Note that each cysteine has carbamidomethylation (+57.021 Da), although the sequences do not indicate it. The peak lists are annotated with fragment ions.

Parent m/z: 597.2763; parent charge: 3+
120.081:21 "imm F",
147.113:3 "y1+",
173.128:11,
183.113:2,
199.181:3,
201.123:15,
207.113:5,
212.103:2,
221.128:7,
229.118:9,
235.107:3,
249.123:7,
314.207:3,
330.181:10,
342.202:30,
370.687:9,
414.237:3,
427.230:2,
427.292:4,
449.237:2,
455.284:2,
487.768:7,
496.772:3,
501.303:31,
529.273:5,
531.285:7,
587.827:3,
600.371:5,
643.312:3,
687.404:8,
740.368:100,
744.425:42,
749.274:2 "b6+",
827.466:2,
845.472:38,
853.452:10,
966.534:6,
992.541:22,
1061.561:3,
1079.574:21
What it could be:
1) RQCSGCPGMVSFYIK (prob. 0.60)
2) another sequence or form (prob. 0.40)
Observed mass: 1788.807 Da
Probable second peptide in the scan: ISFTGSVPTGVK, 2+, precursor 596.83. Ions: b2+ 201.123, b4+ 449.237, y5+ 501.303, y6+ 600.371, y7+ 687.404, y8+ 744.425, y9+ 845.472, y10+ 992.541, y11+ 1079.574

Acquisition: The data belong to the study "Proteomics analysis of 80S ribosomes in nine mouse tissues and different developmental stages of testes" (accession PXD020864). Source organism: Mus musculus. Recorded for this sample: material: liver; time: adult; extract: 80S ribosome (monosome) proteins. Proteolysis: trypsin. Instrument: Orbitrap Fusion Lumos, HCD.